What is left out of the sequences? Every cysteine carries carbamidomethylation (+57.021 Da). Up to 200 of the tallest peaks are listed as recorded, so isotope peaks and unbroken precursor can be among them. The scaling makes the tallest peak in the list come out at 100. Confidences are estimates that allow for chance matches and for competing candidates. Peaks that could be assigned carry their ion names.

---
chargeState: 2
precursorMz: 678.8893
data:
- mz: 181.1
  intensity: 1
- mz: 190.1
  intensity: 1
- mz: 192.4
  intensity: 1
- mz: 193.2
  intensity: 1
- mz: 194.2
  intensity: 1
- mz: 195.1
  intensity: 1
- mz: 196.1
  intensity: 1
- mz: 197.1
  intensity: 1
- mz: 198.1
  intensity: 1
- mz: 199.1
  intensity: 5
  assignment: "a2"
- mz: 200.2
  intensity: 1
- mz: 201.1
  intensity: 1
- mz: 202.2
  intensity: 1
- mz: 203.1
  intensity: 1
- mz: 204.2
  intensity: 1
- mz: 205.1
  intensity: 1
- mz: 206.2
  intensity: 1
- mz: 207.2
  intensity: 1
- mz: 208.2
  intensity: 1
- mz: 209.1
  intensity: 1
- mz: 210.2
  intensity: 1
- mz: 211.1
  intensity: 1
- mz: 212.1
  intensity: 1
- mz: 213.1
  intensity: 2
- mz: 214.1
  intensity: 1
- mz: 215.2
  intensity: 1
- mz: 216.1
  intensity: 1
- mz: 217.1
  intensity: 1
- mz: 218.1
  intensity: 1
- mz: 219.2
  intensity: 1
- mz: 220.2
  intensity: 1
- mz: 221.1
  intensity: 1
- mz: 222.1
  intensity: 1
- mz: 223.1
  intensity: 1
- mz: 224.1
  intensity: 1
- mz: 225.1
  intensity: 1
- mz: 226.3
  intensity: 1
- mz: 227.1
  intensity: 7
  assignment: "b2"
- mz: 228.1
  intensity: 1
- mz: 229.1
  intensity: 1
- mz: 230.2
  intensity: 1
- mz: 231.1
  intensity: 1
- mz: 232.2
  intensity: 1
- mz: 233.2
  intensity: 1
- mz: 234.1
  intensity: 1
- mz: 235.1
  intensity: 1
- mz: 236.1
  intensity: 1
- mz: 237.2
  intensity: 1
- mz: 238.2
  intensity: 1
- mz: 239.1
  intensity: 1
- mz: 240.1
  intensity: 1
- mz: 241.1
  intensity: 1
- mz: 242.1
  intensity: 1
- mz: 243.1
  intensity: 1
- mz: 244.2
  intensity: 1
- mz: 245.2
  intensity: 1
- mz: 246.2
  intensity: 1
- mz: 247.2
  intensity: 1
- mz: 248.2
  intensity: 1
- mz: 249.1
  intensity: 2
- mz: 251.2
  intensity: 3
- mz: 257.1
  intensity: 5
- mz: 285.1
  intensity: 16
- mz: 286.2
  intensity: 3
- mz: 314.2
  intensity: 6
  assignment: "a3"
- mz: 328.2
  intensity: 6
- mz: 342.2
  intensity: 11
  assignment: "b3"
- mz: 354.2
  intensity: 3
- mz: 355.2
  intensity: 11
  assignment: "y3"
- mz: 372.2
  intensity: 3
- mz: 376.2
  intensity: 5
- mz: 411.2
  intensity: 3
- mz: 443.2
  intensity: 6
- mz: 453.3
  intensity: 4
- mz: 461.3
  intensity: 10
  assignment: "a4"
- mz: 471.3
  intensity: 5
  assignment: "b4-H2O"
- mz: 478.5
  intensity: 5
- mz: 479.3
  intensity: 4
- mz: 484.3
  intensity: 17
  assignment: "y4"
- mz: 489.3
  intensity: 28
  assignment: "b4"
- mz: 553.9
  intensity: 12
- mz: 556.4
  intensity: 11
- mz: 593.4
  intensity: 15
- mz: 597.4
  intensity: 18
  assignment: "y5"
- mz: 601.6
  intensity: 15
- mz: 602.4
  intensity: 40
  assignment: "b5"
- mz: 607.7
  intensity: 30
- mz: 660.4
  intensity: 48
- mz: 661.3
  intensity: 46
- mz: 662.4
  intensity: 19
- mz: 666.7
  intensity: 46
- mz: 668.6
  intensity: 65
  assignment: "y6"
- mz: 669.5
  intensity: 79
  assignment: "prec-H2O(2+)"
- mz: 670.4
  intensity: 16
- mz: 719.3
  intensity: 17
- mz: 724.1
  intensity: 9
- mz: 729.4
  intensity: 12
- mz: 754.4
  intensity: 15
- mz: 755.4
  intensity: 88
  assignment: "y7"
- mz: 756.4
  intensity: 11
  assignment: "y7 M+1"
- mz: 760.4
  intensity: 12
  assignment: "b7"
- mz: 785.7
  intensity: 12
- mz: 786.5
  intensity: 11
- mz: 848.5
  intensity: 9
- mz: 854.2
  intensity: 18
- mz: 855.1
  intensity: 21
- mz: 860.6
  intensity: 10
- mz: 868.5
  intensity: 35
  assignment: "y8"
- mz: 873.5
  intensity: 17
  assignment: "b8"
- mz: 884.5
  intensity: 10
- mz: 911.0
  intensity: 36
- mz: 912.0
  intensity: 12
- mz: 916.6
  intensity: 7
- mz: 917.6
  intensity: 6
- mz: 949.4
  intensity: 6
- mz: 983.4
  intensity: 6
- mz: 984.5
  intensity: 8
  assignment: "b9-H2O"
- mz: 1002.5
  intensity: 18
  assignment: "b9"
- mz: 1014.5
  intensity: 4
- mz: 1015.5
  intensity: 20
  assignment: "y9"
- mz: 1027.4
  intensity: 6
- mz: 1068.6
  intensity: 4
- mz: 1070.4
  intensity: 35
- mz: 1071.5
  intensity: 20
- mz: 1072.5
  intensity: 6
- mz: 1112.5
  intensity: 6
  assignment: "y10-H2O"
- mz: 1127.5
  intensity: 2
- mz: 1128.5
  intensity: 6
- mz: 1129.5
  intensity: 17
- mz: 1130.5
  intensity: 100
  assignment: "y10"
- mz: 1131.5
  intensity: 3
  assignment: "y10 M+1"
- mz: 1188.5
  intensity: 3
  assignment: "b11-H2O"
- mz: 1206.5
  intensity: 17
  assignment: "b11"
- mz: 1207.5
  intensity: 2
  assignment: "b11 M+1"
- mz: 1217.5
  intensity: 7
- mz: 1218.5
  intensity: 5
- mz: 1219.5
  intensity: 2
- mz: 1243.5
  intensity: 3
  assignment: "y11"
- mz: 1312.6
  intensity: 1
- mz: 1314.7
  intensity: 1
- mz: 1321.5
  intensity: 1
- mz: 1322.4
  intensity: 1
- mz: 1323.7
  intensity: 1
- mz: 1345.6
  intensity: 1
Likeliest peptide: IIDFLSALEGFK[Label:2H(4)]
Conf.: 0.99
Not ruled out: none
Molecular formula: C65H97[2H]4N13O18 | Bond coverage: 10 of 11 | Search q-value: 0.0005 | Residues the ladder does not order: G10-F11

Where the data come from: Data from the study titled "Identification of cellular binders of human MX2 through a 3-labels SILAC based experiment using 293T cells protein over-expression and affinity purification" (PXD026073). The sample analysed here came from Homo sapiens. Sample details: strain: 293T; material: cell lysate; extract: streptavidin affinity purification. Digest: trypsin. The measurements were made on LTQ Orbitrap Velos. The fragment scans are low resolution (about ±0.5 m/z).